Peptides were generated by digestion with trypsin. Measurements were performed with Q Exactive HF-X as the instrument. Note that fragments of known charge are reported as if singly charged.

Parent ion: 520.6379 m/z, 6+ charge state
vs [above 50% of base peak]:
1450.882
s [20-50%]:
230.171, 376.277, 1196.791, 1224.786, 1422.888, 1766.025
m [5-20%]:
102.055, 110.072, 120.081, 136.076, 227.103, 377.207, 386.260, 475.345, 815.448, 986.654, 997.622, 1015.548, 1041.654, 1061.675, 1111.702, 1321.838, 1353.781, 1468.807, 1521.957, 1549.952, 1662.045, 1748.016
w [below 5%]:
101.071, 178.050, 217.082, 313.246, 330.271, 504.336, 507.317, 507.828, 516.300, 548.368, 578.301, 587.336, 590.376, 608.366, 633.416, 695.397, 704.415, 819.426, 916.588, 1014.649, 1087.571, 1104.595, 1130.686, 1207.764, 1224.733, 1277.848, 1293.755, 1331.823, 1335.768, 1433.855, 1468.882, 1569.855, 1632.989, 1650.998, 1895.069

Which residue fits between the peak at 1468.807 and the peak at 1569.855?
A gap of 101.048 fits threonine (T), residue mass 101.048.

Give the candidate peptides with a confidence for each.
[+229.1629]-RSPSK[+229.1629]PLPEVTDEYK[+229.1629]NDVK[+229.1629], confident

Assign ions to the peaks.
102.055	Imm-E
136.076	Imm-Y
217.082	int. TD
227.103	int. PE
230.171	tag ion
376.277	y1
475.345	y2
507.828	b5 2+
587.336	int. K[+229.1629]ND
590.376	y3
704.415	y4
986.654	a5
997.622	b5-NH3
1014.649	b5
1061.675	y5
1111.702	b6
1196.791	a7
1207.764	b7-NH3
1224.733	y6
1224.786	b7
1321.838	b8
1335.768	y7-H2O
1353.781	y7
1422.888	a9
1433.855	b9-NH3
1450.882	b9
1468.807	y8
1521.957	a10
1549.952	b10
1569.855	y9
1632.989	b11-H2O
1650.998	b11
1748.016	b12-H2O
1766.025	b12
1895.069	b13

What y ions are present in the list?
y1, y2, y3, y4, y5, y6, y7, y8 and y9.

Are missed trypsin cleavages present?
Missed sites: 2, after R1 and K15.

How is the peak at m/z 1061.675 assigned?
What appears at m/z 1061.675 is y5, namely the last 5 residues (KNDVK), charge 1+.